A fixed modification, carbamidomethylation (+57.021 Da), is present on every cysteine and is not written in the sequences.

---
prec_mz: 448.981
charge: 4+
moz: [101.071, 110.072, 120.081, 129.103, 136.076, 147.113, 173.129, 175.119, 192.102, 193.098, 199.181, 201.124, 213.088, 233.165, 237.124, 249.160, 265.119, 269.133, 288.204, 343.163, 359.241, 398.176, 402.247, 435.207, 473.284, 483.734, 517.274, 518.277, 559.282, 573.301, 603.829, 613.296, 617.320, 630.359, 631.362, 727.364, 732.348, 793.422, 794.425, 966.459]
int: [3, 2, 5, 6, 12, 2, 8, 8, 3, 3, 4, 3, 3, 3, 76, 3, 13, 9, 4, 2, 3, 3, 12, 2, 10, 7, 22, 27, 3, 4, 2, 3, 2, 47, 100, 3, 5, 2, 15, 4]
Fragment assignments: -
Candidate: unidentified
Observed mass: 1791.895 Da

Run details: This one is from Borreliella burgdorferi. Sample details: run type: fraction series; strain: B31-5A4; extract: total proteome, high pH reversed-phase fractionation; fraction: fraction 13.